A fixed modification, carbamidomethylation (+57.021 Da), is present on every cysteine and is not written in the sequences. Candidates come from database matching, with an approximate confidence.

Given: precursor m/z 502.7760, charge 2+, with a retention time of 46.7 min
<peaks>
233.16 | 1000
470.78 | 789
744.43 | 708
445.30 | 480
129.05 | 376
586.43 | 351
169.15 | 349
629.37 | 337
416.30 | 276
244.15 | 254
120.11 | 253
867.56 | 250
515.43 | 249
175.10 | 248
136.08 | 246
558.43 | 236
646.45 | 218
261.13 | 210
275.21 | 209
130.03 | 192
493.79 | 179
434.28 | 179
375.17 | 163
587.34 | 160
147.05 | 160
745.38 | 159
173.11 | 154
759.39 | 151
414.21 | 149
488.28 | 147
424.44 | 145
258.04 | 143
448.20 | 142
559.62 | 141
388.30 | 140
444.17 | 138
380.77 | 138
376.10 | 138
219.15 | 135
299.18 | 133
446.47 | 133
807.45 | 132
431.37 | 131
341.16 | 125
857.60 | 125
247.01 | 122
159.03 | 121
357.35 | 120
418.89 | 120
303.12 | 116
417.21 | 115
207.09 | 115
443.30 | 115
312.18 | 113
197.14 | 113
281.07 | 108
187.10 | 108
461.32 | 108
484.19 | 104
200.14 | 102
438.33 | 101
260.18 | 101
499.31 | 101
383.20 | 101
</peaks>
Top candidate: M[+15.9949]LDAIGIGAK
Certainty: firm
Alternatives: none close
Chemical formula: C43H77N11O14S
Monoisotopic mass: 1003.5372 Da
Precursor error: +0.2 ppm
Bond coverage: 8 of 9
Observed mass: 1003.537 Da
Stretches of unproven order: G8-A9
Marked peaks: 120.11 a1 | 129.05 y1-H2O | 147.05 y1 | 200.14 y2-H2O | 233.16 a2 | 261.13 b2 | 275.21 y3 | 388.30 y4 | 445.30 y5 | 446.47 y5 13C | 493.79 parent-H2O^2 | 558.43 y6 | 629.37 y7 | 744.43 y8 | 745.38 y8 13C | 857.60 y9

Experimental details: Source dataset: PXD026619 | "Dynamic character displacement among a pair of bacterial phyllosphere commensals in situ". Organisms in this study: Rhizobium sp. Leaf68 and Sphingomonas sp. Leaf257. Proteins were subjected to digestion with trypsin. For these measurements the instrument was Orbitrap Fusion and fragmentation was done by HCD. Fragment masses are of low resolution, good to about 0.5 m/z.